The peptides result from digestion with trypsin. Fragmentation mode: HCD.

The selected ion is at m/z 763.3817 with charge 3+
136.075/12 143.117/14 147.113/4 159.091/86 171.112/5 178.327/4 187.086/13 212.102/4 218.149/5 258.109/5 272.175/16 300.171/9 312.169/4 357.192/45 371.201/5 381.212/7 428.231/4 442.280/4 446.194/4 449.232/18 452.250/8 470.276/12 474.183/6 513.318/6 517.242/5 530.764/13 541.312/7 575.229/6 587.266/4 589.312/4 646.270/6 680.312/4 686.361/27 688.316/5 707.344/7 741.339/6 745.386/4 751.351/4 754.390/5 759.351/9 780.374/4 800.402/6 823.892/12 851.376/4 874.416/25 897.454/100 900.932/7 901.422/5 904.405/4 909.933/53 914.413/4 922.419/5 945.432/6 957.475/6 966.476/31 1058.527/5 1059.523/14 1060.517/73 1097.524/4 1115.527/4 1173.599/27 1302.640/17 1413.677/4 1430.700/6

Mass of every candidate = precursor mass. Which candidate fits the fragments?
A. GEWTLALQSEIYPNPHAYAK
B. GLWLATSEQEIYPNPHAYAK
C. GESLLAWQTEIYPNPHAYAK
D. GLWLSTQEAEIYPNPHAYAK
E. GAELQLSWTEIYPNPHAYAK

B (GLWLATSEQEIYPNPHAYAK). In terms of matched b and y ions, the counts are 14 for A, 25 for B, 14 for C, 20 for D and 15 for E.

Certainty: near certain, 99%
Annotated peaks: 136.075 immonium Y; 143.117 a2; 147.113 y1; 159.091 immonium W; 171.112 b2; 212.102 internal PN; 218.149 y2; 258.109 internal EQ; 272.175 internal LW-CO; 300.171 internal LW; 357.192 b3; 381.212 y3; 442.280 a4; 449.232 y8 2+; 452.250 y4; 470.276 b4; 474.183 internal SEQE; 513.318 a5; 530.764 y9 2+; 541.312 b5; 589.312 y5; 680.312 internal PNPHAY; 686.361 y6; 707.344 y12-NH3 2+; 780.374 y13 2+; 800.402 y7; 823.892 y14 2+; 874.416 y15 2+; 897.454 y8; 900.932 y16-H2O 2+; 901.422 y16-NH3 2+; 909.933 y16 2+; 957.475 y17-H2O 2+; 966.476 y17 2+; 1059.523 y18 2+; 1060.517 y9; 1097.524 b10-H2O; 1115.527 b10; 1173.599 y10; 1302.640 y11; 1413.677 y12-NH3; 1430.700 y12